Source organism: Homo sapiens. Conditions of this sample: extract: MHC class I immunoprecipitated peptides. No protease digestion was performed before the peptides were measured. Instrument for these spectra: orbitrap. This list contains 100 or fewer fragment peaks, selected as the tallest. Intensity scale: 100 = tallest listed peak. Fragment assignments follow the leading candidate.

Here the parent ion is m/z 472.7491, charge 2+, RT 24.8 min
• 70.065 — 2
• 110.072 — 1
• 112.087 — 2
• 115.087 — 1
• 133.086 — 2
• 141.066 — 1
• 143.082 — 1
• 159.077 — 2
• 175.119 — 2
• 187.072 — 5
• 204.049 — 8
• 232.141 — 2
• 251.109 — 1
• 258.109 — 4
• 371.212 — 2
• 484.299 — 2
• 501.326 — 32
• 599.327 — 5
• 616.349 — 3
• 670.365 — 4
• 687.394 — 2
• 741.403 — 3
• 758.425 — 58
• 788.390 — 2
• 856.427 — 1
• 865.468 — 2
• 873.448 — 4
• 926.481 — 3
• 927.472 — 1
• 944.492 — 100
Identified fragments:
y1 +R: 175.119
y2 +G: 232.141
y4 +LR: 501.326
y5 +D: 616.349
y6 +A: 687.394
y7 +A: 758.425
y8 +D: 873.448
b2 +AD: 187.072
b3 +A: 258.109
y3-NH3: 371.212
y4-NH3: 484.299
y5-NH3: 599.327
y6-NH3: 670.365
y7-NH3: 741.403
y8-NH3: 856.427
a2: 159.077
p: 944.492
int AA-CO: 115.087
int AA: 143.082
immonium R-NH3: 112.087
Best match: ADAADLRGR
Probability: 0.99
Alternatives: none close
Modified residues: none | Molecular formula: C37H65N15O14 | Bonds covered: 7 of 8 | Organism: Homo sapiens | Order not fixed by the main ion series: L6-R7